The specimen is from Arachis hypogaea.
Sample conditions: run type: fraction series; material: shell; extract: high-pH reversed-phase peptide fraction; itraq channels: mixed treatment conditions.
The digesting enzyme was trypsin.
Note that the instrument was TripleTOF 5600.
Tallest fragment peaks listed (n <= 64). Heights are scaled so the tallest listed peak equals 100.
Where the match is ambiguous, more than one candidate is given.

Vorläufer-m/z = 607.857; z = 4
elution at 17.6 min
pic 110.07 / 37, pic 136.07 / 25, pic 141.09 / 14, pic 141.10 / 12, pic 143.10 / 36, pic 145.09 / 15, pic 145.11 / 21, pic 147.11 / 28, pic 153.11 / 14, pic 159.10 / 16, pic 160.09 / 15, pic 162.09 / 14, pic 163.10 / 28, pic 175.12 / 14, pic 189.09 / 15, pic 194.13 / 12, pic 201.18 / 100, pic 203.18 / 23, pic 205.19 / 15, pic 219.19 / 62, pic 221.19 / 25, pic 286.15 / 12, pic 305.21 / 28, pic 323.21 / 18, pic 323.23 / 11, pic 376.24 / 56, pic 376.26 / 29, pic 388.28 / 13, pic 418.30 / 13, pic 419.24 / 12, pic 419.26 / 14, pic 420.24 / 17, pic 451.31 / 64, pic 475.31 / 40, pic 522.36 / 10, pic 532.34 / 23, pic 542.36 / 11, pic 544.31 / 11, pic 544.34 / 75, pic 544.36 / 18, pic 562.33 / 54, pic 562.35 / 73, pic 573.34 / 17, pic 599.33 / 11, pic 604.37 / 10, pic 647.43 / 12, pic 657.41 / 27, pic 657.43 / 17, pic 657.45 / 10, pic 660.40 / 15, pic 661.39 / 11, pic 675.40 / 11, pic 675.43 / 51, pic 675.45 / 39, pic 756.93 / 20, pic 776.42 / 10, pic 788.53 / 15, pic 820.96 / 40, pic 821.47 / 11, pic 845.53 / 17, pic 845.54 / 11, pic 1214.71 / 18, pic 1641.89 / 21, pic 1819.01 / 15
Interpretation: [+304.2054]-AVSLLGAGENEEAK[+304.2054]K[+304.2054]
Confidence in the match: firm, 98%
Calculated mass: 2427.4101 Da | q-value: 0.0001
Labelled peaks: [(305.21, "tag ion"), (376.26, "b1"), (451.31, "y1"), (475.31, "b2"), (542.36, "y4++"), (544.34, "b3-H2O"), (562.35, "b3"), (657.43, "b4-H2O"), (675.43, "b4"), (756.93, "y8++"), (788.53, "b5"), (820.96, "y10++"), (845.54, "b6"), (1214.71, "precursor++")]